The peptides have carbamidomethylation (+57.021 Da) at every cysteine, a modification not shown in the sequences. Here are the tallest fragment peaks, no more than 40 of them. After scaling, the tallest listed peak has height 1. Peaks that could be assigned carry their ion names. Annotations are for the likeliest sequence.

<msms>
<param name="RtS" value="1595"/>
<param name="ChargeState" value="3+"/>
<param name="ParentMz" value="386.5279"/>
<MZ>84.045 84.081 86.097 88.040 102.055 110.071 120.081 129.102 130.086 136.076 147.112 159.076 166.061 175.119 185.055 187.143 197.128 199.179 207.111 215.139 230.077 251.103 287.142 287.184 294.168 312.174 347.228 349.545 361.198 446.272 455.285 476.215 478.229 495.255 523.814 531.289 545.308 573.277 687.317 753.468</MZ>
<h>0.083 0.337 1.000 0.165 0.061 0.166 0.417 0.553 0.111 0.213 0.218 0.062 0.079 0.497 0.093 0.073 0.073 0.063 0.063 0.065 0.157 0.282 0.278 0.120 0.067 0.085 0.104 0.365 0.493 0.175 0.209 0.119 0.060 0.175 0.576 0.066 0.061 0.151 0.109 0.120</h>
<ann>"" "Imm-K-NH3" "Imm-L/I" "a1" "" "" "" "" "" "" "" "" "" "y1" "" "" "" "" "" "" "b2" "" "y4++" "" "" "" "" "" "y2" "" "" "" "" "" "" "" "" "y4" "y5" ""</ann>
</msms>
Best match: DNIKNPDWR
Chance of being right: 99%
Next best: -
Modifications: none
Molecular formula: C50H76N16O16
Calculated mass: 1156.5625 Da
Intensity explained: 39%
Bonds covered: 5 of 8
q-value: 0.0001

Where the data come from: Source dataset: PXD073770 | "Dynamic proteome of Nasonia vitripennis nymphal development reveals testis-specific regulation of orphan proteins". Derived from Nasonia vitripennis. The peptides result from digestion with trypsin. The experiment used Q Exactive HF as its mass spectrometer.